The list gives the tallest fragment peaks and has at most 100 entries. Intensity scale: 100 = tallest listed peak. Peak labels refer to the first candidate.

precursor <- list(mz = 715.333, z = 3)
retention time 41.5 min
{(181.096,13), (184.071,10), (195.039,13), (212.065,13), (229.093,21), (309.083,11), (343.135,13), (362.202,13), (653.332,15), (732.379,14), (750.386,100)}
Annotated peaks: 362.202: y3, 653.332: y6, 750.386: y7, 229.093: b2, 343.135: b3, 732.379: y7-18, 212.065: b2-17
Hits:
- NNNISVVGSSDFC[Carbamidomethyl]PPGHNTK (probable)
Modified residues: carbamidomethylation on C13 | Formula: C89H138N28O32S | Theoretical neutral mass: 2142.9753 Da | Share of listed intensity explained: 80% | Protein match: Decorin (DCN, P07585) | Position in protein: 301-320 | Protein's organism: Homo sapiens | Termini: one end was not made by the enzyme | Order not fixed by the main ion series: I4-C13, P15-H17, N18-K20

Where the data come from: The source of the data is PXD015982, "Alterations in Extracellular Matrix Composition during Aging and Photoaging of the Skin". Source species: Homo sapiens. Digest: trypsin. For these measurements the instrument was LTQ Orbitrap Velos.